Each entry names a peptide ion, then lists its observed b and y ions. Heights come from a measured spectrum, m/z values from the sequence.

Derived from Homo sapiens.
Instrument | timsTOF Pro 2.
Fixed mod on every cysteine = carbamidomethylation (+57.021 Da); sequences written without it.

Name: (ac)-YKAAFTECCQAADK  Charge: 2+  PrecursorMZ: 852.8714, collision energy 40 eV
[
262.140 / 100 "y2+"
333.177 / 38 "y3+"
334.176 / 42 "b2+"
404.214 / 68 "y4+"
405.213 / 38 "b3+"
476.250 / 36 "b4+"
623.319 / 38 "b5+"
724.366 / 22 "b6+"
852.334 / 42 "y7+"
853.409 / 42 "b7+"
981.376 / 41 "y8+"
1082.424 / 15 "y9+"
1229.493 / 26 "y10+"
1300.530 / 43 "y11+"
1301.529 / 27 "b10+"
1371.567 / 27 "y12+"
1372.566 / 55 "b11+"
]

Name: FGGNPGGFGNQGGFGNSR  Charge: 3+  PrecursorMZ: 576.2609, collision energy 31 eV
[
262.119 / 49 "b3+"
376.162 / 63 "b4+"
376.194 / 44 "y3+"
411.696 / 45 "y8++"
433.215 / 78 "y4+"
473.214 / 20 "b5+"
530.236 / 55 "b6+"
580.284 / 47 "y5+"
587.257 / 51 "b7+"
599.273 / 85 "y12++"
637.305 / 91 "y6+"
676.311 / 100 "y14++"
694.327 / 98 "y7+"
734.326 / 74 "b8+"
791.347 / 55 "b9+"
822.385 / 36 "y8+"
905.390 / 29 "b10+"
936.428 / 52 "y9+"
993.450 / 67 "y10+"
]

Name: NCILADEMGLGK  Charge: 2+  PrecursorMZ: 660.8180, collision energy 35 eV
[
275.081 / 40 "b2+"
374.240 / 100 "y4+"
388.165 / 49 "b3+"
505.280 / 37 "y5+"
634.323 / 25 "y6+"
749.350 / 21 "y7+"
816.356 / 33 "b7+"
820.387 / 31 "y8+"
933.471 / 38 "y9+"
1004.418 / 26 "b9+"
1046.555 / 44 "y10+"
]

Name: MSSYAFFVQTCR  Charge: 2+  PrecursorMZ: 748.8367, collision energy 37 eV
[
219.080 / 16 "b2+"
306.112 / 15 "b3+"
335.150 / 19 "y2+"
436.197 / 32 "y3+"
469.175 / 16 "b4+"
540.212 / 24 "b5+"
564.256 / 64 "y4+"
663.324 / 72 "y5+"
687.281 / 13 "b6+"
810.393 / 93 "y6+"
834.349 / 9 "b7+"
957.461 / 100 "y7+"
1028.498 / 47 "y8+"
1191.562 / 14 "y9+"
1278.594 / 22 "y10+"
1365.626 / 5 "y11+"
]

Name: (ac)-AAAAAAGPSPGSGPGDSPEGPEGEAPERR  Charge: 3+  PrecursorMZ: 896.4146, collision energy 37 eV
[
256.129 / 85 "b3+"
327.166 / 62 "b4+"
398.203 / 100 "b5+"
469.241 / 91 "b6+"
526.262 / 55 "b7+"
549.270 / 60 "y10++"
628.353 / 36 "y5+"
662.318 / 49 "y12++"
705.834 / 58 "y13++"
840.385 / 75 "y16++"
868.895 / 50 "y17++"
951.453 / 47 "b12+"
989.448 / 4 "y20++"
1032.964 / 53 "y21++"
1081.491 / 71 "y22++"
1110.002 / 45 "y23++"
1145.520 / 74 "y24++"
1181.039 / 47 "y25++"
1216.557 / 39 "y26++"
]

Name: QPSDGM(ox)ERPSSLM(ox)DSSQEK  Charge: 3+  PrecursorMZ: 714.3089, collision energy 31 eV
[
485.199 / 77 "b5+"
578.278 / 89 "y5+"
690.825 / 99 "y12++"
693.305 / 56 "y6+"
840.340 / 69 "y7+"
857.375 / 100 "y15++"
869.356 / 54 "b16++"
958.404 / 91 "y17++"
1006.930 / 75 "y18++"
1127.489 / 68 "y10+"
]

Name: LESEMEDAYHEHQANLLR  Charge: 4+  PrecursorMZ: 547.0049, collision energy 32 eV
[
243.134 / 72 "b2+"
401.287 / 59 "y3+"
426.246 / 86 "y7++"
515.330 / 48 "y4+"
559.297 / 57 "y9++"
586.367 / 55 "y5+"
640.828 / 50 "y10++"
676.347 / 71 "y11++"
714.426 / 82 "y6+"
733.860 / 53 "y12++"
798.382 / 100 "y13++"
851.485 / 21 "y7+"
863.902 / 97 "y14++"
971.939 / 66 "y16++"
980.527 / 85 "y8+"
1117.586 / 46 "y9+"
]

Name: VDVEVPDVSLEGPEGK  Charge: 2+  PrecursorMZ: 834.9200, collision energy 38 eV
[
215.103 / 8 "b2+"
314.171 / 19 "b3+"
430.230 / 5 "y4+"
443.214 / 77 "b4+"
487.251 / 17 "y5+"
542.282 / 100 "b5+"
616.294 / 11 "y6+"
639.335 / 8 "b6+"
729.378 / 5 "y7+"
754.362 / 4 "b7+"
816.410 / 7 "y8+"
853.430 / 9 "b8+"
915.478 / 2 "y9+"
940.462 / 4 "b9+"
1030.505 / 6 "y10+"
1053.546 / 5 "b10+"
1127.558 / 16 "y11+"
1226.626 / 4 "y12+"
1239.610 / 4 "b12+"
1355.669 / 3 "y13+"
]

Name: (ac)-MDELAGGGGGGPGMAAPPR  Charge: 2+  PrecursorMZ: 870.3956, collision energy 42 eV
[
289.085 / 39 "b2+"
369.224 / 93 "y3+"
418.128 / 63 "b3+"
440.262 / 55 "y4+"
511.299 / 51 "y5+"
531.212 / 100 "b4+"
602.249 / 93 "b5+"
642.339 / 24 "y6+"
659.271 / 34 "b6+"
716.292 / 22 "b7+"
773.313 / 31 "b8+"
796.413 / 58 "y8+"
830.335 / 54 "b9+"
853.435 / 41 "y9+"
887.356 / 43 "b10+"
910.456 / 34 "y10+"
944.378 / 36 "b11+"
967.478 / 54 "y11+"
1024.499 / 35 "y12+"
1081.521 / 16 "y13+"
1098.452 / 24 "b13+"
1138.542 / 51 "y14+"
1209.579 / 28 "y15+"
]